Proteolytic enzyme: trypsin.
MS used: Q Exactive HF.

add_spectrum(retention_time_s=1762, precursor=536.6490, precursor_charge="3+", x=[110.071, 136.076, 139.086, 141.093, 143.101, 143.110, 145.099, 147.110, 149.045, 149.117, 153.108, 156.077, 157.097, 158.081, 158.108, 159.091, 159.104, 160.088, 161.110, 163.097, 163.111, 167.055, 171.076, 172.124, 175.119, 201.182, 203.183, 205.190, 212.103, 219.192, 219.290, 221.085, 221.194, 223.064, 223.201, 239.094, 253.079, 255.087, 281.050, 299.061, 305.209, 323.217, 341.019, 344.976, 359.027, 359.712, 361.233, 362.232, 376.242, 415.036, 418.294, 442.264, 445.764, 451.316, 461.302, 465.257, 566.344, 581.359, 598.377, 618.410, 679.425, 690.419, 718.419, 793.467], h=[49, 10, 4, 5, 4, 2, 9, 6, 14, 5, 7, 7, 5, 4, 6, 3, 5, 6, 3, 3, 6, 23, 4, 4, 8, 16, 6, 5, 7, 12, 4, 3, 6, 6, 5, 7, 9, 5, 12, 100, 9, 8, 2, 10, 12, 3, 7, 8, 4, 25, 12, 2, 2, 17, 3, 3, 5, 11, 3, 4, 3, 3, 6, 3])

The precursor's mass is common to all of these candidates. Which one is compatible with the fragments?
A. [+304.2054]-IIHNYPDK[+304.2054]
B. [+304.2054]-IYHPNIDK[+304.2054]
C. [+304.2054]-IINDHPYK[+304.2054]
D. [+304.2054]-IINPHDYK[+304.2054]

Option B.

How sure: near certain, 99%
Annotated peaks:
  451.316 y1
  566.344 y2
  679.425 y3
  793.467 y4
  445.764 y5²⁺
  418.294 b1
  581.359 b2
  718.419 b3
  359.712 b3²⁺
  465.257 b5²⁺
  690.419 a3
  110.071 immonium H
  136.076 immonium Y
  305.209 tag ion